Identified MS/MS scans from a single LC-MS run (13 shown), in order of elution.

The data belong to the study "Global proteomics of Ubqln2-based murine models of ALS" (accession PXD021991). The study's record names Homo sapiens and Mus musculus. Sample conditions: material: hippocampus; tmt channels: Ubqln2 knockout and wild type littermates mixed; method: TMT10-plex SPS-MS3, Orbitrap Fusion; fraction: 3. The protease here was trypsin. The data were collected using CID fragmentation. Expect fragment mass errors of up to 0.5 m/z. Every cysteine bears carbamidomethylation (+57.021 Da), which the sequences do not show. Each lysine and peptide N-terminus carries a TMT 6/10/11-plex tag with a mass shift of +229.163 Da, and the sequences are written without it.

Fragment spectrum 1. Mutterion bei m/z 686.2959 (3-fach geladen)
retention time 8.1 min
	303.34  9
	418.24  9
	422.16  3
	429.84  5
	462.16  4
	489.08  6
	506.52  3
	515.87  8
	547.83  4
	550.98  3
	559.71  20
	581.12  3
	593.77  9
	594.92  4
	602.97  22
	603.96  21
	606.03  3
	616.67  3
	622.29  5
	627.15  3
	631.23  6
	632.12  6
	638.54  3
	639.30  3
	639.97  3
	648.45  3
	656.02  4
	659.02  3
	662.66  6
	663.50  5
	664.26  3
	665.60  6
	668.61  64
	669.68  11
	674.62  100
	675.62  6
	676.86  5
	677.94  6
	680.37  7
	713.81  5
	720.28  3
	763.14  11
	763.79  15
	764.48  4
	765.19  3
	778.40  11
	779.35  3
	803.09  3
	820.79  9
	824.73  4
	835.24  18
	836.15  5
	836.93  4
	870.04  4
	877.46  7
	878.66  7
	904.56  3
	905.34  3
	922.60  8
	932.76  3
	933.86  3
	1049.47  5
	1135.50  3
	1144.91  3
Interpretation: SDDESPSTSSGSSDADQR (0.90)
Calculated monoisotopic mass: 2055.8668 Da
Order not shown by the fragments: S1-S5, P6-S9, S12-A15, Q17-R18
Explained peaks: {"303.34": "y2+", "418.24": "y3+", "559.71": "b9-H2O++ or b9-NH3++", "602.97": "b10-H2O++", "674.62": "b12-H2O++", "763.14": "b5+", "778.40": "y7+", "779.35": "y7+ M+1", "820.79": "b15++", "835.24": "y8+", "836.15": "y8+ M+1", "922.60": "y9+", "1135.50": "b9+"}

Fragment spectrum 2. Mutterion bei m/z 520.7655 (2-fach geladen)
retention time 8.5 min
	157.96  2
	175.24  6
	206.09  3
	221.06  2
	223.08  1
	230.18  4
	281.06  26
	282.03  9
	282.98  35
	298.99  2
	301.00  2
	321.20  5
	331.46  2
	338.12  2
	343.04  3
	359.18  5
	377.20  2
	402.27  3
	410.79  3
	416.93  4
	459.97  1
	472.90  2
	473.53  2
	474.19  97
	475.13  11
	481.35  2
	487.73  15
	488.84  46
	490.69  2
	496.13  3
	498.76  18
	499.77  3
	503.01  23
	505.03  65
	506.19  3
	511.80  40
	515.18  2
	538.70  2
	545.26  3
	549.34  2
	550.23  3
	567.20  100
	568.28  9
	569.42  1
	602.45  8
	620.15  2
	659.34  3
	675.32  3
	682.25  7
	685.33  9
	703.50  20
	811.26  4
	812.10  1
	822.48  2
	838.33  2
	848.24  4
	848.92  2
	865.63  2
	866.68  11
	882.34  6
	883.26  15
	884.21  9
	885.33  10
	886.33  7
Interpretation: EDAGTYR (0.99)
Calculated monoisotopic mass: 1039.5137 Da
Order not shown by the fragments: none
Explained peaks: {"175.24": "y1+", "321.20": "y2-NH3+", "331.46": "a1+", "338.12": "y2+", "359.18": "b1+", "474.19": "b2+", "475.13": "b2+ M+1", "511.80": "parent-H2O++", "545.26": "b3+", "567.20": "y5+", "568.28": "y5+ M+1", "602.45": "b4+", "685.33": "b5-H2O+", "703.50": "b5+", "866.68": "b6+"}

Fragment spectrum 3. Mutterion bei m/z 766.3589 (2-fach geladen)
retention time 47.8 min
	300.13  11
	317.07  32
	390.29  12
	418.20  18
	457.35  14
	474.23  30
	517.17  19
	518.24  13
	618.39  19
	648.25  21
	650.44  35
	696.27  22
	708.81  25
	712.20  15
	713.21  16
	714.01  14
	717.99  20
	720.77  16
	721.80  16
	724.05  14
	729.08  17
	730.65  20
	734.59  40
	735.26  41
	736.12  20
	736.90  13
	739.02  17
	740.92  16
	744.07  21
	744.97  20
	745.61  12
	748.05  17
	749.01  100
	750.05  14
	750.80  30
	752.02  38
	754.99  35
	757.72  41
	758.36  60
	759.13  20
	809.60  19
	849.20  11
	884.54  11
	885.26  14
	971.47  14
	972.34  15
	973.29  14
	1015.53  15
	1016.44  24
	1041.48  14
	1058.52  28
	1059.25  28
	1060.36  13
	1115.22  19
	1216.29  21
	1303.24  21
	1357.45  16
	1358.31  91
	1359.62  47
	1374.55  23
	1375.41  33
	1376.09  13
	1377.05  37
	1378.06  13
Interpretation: STVMCYSPSDR (0.90)
Calculated monoisotopic mass: 1530.7010 Da
Order not shown by the fragments: P8-D10
Explained peaks: {"317.07": "b1+", "390.29": "a2+", "418.20": "b2+", "474.23": "y4+", "517.17": "b3+", "648.25": "b4+", "724.05": "y6+", "757.72": "parent-H2O++", "884.54": "y7+", "971.47": "b6+", "1015.53": "y8+", "1058.52": "b7+", "1357.45": "b10+"}

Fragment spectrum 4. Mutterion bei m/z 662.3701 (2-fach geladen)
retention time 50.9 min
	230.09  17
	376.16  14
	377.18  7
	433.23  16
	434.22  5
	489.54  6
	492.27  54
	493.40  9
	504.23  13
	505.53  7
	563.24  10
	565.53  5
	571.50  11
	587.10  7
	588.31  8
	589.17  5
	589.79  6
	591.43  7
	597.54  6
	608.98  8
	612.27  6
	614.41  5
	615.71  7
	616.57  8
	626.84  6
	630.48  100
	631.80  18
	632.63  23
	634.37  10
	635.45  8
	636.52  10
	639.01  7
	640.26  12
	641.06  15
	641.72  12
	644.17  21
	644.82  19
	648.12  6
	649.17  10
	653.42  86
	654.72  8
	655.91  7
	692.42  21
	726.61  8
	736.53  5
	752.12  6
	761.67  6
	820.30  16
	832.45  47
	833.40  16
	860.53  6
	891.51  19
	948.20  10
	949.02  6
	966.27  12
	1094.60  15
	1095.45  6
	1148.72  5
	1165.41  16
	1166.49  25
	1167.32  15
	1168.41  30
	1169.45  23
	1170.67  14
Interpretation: FDAEQAGK (0.99)
Calculated monoisotopic mass: 1322.7236 Da
Order not shown by the fragments: F1-D2
Explained peaks: {"376.16": "y1+", "433.23": "y2+", "434.22": "y2+ M+1", "492.27": "b2+", "493.40": "b2+ M+1", "504.23": "y3+", "563.24": "b3+", "614.41": "y4-H2O+", "653.42": "parent-H2O++", "692.42": "b4+", "820.30": "b5+", "832.45": "y6+", "833.40": "y6+ M+1", "891.51": "b6+"}

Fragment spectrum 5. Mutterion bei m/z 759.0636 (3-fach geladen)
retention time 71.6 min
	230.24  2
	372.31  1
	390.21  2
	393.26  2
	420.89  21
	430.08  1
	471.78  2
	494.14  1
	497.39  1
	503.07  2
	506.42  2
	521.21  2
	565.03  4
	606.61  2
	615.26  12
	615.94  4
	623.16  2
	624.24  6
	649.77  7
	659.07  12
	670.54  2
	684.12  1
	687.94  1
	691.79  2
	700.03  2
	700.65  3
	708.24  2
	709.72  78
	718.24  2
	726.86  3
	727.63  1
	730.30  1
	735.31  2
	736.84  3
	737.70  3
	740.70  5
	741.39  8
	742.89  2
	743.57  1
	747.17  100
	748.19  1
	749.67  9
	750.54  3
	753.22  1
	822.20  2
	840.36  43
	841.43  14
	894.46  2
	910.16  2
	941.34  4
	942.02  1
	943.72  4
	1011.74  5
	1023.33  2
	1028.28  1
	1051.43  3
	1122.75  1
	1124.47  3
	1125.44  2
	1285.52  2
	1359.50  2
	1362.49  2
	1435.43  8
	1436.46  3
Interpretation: AGTDALLSTSTSTPPQQNTR (0.90)
Calculated monoisotopic mass: 2274.1655 Da
Order not shown by the fragments: A1-T11, P14-Q17, N18-R20
Explained peaks: {"420.89": "y7++", "615.26": "b11-H2O++", "624.24": "b11++", "659.07": "y12++ or b12-H2O++", "709.72": "b13-H2O++", "741.39": "b6-NH3+", "822.20": "y7-H2O+", "840.36": "y7+", "841.43": "y7+ M+1", "941.34": "y8+", "943.72": "b17++"}

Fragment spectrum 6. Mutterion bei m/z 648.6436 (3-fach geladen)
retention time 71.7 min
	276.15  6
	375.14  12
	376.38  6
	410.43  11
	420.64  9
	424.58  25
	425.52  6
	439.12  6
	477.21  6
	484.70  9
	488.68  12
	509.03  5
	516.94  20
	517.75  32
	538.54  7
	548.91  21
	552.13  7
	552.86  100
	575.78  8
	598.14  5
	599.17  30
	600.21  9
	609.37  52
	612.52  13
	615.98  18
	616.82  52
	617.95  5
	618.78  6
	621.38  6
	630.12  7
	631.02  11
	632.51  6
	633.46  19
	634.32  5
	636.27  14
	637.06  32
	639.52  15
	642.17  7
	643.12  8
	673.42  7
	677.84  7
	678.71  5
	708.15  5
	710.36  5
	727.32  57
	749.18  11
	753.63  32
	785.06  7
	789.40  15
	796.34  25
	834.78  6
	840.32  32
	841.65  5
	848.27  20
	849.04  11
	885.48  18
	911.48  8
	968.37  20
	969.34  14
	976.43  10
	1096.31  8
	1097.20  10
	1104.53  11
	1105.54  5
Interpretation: EM(ox)QDVQGALQCYTR (0.99)
Calculated monoisotopic mass: 1942.9080 Da
Order not shown by the fragments: E1-D4
Explained peaks: {"276.15": "y2+", "375.14": "b4++", "420.64": "y6++", "439.12": "y3+", "484.70": "y8++", "488.68": "b6++", "548.91": "y9++", "552.86": "b8++", "598.14": "y10++", "599.17": "y4+", "600.21": "y4+ M+1", "609.37": "b9++", "673.42": "b10++", "727.32": "y5+", "749.18": "b4+", "753.63": "b11++", "834.78": "b12++", "840.32": "y6+", "848.27": "b5+", "885.48": "b13++", "911.48": "y7+", "968.37": "y8+", "969.34": "y8+ M+1", "976.43": "b6+", "1096.31": "y9+", "1104.53": "b8+", "1105.54": "b8+ M+1"}

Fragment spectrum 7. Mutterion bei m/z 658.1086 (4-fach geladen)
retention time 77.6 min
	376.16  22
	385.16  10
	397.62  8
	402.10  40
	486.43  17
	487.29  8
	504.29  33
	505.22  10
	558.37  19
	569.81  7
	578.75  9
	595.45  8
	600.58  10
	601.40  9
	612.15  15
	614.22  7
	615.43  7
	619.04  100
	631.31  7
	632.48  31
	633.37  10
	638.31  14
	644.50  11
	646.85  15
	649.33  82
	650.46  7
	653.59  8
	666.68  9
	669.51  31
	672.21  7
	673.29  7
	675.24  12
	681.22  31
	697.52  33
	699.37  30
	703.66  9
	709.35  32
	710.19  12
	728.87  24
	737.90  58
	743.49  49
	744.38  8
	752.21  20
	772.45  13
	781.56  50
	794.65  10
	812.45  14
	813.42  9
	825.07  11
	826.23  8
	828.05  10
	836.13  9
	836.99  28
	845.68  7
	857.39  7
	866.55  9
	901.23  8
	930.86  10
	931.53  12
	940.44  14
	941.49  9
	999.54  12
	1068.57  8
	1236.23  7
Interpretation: GDPLSLQQSHTPLQEHQQK (0.99)
Calculated monoisotopic mass: 2628.4026 Da
Order not shown by the fragments: G1-D2, P3-L4, P12-Q14
Explained peaks: {"376.16": "y1+", "385.16": "y4++ or b2-NH3+", "402.10": "b2+", "504.29": "y2+", "505.22": "y2+ M+1", "578.75": "b9++", "612.15": "b4+", "614.22": "y3-H2O+", "615.43": "y3-NH3+", "619.04": "y8++", "632.48": "y3+", "633.37": "y3+ M+1", "644.50": "y14+++", "646.85": "b10++", "653.59": "parent-H2O++++", "669.51": "y9++", "673.29": "y15+++", "681.22": "b5-H2O+", "697.52": "b11++", "699.37": "b5+", "709.35": "b17+++", "728.87": "y10-H2O++", "737.90": "y10++", "743.49": "y17+++", "772.45": "y11-H2O++", "781.56": "y11++", "812.45": "b6+", "813.42": "b6+ M+1", "845.68": "y12++", "857.39": "b14-H2O++", "866.55": "b14++", "930.86": "b15++", "940.44": "b7+", "941.49": "b7+ M+1", "999.54": "b16++", "1068.57": "b8+"}

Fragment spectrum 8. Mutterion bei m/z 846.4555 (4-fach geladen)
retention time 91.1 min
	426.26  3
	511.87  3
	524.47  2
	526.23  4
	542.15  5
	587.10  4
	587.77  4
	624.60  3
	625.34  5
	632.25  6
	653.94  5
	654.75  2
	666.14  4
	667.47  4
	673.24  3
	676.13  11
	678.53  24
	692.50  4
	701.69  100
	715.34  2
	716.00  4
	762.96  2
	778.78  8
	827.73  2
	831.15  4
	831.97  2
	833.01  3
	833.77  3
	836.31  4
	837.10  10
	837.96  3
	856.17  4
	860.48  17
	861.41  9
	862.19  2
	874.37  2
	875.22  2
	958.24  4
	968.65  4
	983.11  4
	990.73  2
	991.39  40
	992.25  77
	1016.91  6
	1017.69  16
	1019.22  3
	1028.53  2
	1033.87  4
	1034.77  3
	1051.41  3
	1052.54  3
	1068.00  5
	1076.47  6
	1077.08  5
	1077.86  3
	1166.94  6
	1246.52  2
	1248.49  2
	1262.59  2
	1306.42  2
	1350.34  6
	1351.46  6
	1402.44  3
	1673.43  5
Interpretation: RPTTPAPTPTTPPQPPDPSKPPPGPMQH (0.90)
Calculated monoisotopic mass: 3381.7909 Da
Order not shown by the fragments: R1-T10, P13-Q14, P15-D17, P18-K20, P21-H28
Explained peaks: {"625.34": "b10++", "667.47": "b4-H2O+", "676.13": "b11++", "678.53": "y17+++", "701.69": "y11++", "837.10": "b14++", "856.17": "y14++", "860.48": "y8+", "861.41": "y8+ M+1", "968.65": "y16++", "991.39": "b17++"}

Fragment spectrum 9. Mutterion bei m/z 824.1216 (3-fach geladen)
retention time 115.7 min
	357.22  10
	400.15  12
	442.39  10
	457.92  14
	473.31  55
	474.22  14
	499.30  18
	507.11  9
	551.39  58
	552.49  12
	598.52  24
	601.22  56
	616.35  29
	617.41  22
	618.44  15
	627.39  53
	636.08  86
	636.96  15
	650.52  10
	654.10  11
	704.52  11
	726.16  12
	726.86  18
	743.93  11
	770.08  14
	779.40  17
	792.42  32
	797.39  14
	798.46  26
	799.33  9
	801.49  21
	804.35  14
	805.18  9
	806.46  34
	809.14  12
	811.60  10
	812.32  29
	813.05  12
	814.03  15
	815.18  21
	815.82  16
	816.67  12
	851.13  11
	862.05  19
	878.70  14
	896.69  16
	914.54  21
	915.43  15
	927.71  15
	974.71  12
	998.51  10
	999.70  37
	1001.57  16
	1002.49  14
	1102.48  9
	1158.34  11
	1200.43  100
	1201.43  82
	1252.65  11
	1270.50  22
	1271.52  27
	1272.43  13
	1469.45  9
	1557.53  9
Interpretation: SEGIPSTEAVPTASPLSGSPK (0.90)
Calculated monoisotopic mass: 2469.3368 Da
Order not shown by the fragments: S1-I4, P5-A9, P11-A13, P15-L16, G18-S19, P20-K21
Explained peaks: {"457.92": "y7++", "473.31": "y2+", "474.22": "y2+ M+1", "551.39": "b9++", "601.22": "b10++", "616.35": "b4+", "617.41": "y4+", "636.08": "y11++", "704.52": "y5+", "770.08": "b14-H2O++", "779.40": "b14++", "914.54": "y7+", "915.43": "y7+ M+1", "927.71": "b17++", "999.70": "b19++", "1001.57": "y8+", "1252.65": "y11-H2O+"}

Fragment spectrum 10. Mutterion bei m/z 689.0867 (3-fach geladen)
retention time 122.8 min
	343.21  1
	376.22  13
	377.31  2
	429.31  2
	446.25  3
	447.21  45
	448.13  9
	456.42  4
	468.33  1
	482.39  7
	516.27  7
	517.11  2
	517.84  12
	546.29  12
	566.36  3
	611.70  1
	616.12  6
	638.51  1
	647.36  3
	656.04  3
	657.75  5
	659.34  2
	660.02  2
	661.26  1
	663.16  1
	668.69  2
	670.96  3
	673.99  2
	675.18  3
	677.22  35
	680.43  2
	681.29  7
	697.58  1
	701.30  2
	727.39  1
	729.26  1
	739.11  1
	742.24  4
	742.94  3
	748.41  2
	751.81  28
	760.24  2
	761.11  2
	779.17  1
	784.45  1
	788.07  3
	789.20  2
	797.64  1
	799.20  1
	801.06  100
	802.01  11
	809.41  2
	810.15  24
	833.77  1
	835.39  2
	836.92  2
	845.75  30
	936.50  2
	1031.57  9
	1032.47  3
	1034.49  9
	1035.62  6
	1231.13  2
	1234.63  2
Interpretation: ILPQPQGAPVSTTVAK (0.99)
Calculated monoisotopic mass: 2064.2349 Da
Order not shown by the fragments: I1-Q4, P5-A8
Explained peaks: {"376.22": "y1+", "377.31": "y1+ M+1", "447.21": "y2+", "448.13": "y2+ M+1", "516.27": "y8++", "517.84": "b8++", "546.29": "y3+", "566.36": "b9++", "647.36": "y4+", "681.29": "b4+", "748.41": "y5+", "751.81": "b13-H2O++ or b13-NH3++", "801.06": "b14-H2O++", "810.15": "b14++", "835.39": "y6+", "845.75": "b15++", "1031.57": "y8+", "1032.47": "y8+ M+1", "1034.49": "b8+", "1035.62": "b8+ M+1"}

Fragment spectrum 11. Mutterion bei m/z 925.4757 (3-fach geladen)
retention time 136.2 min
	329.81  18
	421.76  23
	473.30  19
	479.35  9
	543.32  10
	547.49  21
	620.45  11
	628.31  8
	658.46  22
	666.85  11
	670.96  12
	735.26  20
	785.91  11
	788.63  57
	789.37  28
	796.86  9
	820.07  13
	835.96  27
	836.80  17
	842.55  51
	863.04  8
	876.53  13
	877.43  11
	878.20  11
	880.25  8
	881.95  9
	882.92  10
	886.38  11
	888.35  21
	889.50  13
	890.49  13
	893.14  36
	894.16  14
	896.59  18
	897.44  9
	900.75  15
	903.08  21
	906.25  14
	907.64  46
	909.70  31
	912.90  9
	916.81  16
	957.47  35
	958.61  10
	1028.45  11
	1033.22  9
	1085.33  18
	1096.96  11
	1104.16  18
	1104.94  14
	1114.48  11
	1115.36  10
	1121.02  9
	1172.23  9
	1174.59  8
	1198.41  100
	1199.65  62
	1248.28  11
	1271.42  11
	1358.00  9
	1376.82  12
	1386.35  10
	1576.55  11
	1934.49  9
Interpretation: GPYPPSQEIPM(ox)EVFDPSPQGK (0.90)
Calculated monoisotopic mass: 2773.4039 Da
Order not shown by the fragments: G1-Y3, P4-E8, P10-M11, E12-V13, P16-S17, P18-K21
Explained peaks: {"329.81": "y4++", "421.76": "y6++", "479.35": "y7++", "543.32": "y3-H2O+ or b8++", "658.46": "y4+", "666.85": "y10++", "788.63": "y12++", "835.96": "b13++", "842.55": "y6+", "909.70": "b14++", "957.47": "y7+", "958.61": "y7+ M+1", "1085.33": "b8+", "1114.48": "y18++", "1198.41": "b9+", "1576.55": "y12+"}

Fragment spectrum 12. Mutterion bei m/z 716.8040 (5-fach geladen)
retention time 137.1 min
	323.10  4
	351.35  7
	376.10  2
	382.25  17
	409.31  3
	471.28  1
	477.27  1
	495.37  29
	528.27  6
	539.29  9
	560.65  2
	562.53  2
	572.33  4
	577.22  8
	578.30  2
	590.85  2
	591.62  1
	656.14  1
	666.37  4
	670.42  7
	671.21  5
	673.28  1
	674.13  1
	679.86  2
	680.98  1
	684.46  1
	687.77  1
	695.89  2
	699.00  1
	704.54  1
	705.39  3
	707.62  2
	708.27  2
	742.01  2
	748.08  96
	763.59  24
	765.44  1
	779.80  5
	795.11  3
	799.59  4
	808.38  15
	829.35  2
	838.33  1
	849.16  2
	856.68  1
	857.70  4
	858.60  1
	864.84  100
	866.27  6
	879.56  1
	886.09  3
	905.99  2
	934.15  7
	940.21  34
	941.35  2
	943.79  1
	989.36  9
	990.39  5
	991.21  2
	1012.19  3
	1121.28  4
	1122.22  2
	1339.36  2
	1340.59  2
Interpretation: RDILITQMGTAQGVGLKPGPVPEPGAEPHR (0.90)
Calculated monoisotopic mass: 3578.9761 Da
Order not shown by the fragments: R1-Q12, L16-K17, P18-V21, P22-E23, G25-E27, P28-R30
Explained peaks: {"382.25": "y7++", "409.31": "y3+", "495.37": "y9++", "666.37": "y6+", "670.42": "y13++", "748.08": "b17+++", "763.59": "y7+", "808.38": "b13++", "857.70": "b14++", "864.84": "b21+++", "886.09": "b15++", "940.21": "b23+++", "989.36": "y9+", "990.39": "y9+ M+1", "1012.19": "y18++", "1121.28": "b17++"}

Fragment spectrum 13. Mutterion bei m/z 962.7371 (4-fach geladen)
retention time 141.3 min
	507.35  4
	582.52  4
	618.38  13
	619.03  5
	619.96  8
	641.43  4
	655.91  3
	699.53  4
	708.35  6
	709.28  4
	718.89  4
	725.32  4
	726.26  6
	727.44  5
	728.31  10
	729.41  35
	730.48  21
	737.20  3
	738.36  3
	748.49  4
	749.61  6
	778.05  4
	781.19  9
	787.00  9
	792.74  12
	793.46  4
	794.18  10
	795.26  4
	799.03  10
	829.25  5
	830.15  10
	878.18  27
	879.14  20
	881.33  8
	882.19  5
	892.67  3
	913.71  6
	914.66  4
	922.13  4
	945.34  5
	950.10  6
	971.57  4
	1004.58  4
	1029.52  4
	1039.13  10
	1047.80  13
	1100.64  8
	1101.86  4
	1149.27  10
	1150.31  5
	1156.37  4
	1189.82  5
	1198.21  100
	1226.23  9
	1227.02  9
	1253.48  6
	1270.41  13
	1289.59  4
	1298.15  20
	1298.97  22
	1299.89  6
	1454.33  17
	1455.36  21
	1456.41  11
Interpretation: ELSGLPSGPSVGSGPPPPPPGPPPPPISTSSGSDDSASR (0.90)
Calculated monoisotopic mass: 3846.9115 Da
Order not shown by the fragments: E1-L5, P6-V11, G12-S13, G14-P15, P17-G21, P22-I27, S28-S30, S33-R39
Explained peaks: {"729.41": "b5+", "730.48": "b5+ M+1", "737.20": "y7+", "794.18": "y8+", "795.26": "y8+ M+1", "878.18": "y18++", "881.33": "y9+", "882.19": "y9+ M+1", "1047.80": "b21++", "1100.64": "y23++", "1149.27": "y24++", "1156.37": "y12+", "1226.23": "y26++", "1253.48": "b11+", "1298.15": "y28++"}